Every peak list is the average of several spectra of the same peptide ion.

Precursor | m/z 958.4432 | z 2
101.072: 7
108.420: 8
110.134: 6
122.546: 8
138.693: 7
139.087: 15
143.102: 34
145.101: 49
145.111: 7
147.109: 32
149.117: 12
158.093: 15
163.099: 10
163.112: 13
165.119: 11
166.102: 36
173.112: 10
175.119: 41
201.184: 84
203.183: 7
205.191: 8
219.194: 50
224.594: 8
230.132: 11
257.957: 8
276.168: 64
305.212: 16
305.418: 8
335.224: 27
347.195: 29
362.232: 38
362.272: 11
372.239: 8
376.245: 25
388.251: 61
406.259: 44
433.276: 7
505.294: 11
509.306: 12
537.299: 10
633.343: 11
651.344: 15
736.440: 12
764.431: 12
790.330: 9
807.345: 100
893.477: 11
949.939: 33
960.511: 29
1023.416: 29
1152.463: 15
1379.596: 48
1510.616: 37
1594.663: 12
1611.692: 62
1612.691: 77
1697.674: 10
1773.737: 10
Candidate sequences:
#1 (itraq8)-TMGGIETDQNC(cam)ETR - near certain, 99%
Modified residues: an iTRAQ 8-plex tag on the N-terminus and carbamidomethylation on C11
Theoretical neutral mass: 1914.8718 Da
Stretches of unproven order: T7-D8, Q9-E12
Annotation:
* 101.07 = imm. Q
* 158.09 = y1-NH3
* 175.12 = y1
* 276.17 = y2
* 305.21 = whole tag
* 406.26 = b1
* 509.31 = a2
* 537.30 = b2
* 633.34 = b4-H2O
* 651.34 = b4
* 736.44 = a5
* 764.43 = b5
* 790.33 = y6-NH3
* 807.35 = y6
* 893.48 = b6
* 949.94 = precursor-NH3^2
* 1023.42 = y8
* 1152.46 = y9
* 1379.60 = y12
* 1510.62 = y13

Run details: Sampled organism(s): Escherichia coli. Frag. method: HCD.